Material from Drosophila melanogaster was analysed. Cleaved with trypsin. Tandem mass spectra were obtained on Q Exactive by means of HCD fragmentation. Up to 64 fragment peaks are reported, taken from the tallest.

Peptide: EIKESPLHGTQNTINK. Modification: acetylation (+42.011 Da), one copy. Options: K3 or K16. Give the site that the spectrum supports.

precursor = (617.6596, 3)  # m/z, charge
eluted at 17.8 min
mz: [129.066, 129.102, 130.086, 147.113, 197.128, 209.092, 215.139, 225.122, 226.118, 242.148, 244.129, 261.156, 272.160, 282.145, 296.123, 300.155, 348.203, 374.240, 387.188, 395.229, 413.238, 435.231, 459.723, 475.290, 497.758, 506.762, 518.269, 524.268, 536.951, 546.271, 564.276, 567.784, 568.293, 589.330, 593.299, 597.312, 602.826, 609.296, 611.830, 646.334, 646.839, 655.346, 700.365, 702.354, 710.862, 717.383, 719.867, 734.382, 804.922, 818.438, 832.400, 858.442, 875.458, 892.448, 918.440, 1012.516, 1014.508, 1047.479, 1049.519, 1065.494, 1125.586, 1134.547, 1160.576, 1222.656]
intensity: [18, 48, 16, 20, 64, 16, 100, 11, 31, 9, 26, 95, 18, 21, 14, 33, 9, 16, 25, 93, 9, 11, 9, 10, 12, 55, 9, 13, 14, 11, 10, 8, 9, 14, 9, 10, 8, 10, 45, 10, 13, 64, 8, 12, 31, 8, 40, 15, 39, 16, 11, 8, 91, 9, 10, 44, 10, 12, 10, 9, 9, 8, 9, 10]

Modification site K3, peptide EIK[Acetyl]ESPLHGTQNTINK. K3, not K16, is consistent with y2 at 261.156, y12++ at 655.346 and y8 at 875.458.

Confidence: secure
Peak assignments:
  147.113 y1
  261.156 y2
  374.240 y3
  475.290 y4
  589.330 y5
  717.383 y6
  818.438 y7
  875.458 y8
  1012.516 y9
  506.762 y9++
  1222.656 y11
  611.830 y11++
  655.346 y12++
  719.867 y13++
  804.922 y14++
  536.951 y14+++
  413.238 b3
  129.102 y1-H2O
  130.086 y1-NH3
  244.129 y2-NH3
  700.365 y6-NH3
  497.758 y9-H2O++
  602.826 y11-H2O++
  646.839 y12-NH3++
  710.862 y13-H2O++
  225.122 b2-H2O
  395.229 b3-H2O
  524.268 b4-H2O
  215.139 a2
  272.160 K[Acetyl]E-CO internal
  282.145 K[Acetyl]E-H2O internal
  300.155 K[Acetyl]E internal
  348.203 PLH internal
  387.188 K[Acetyl]ES internal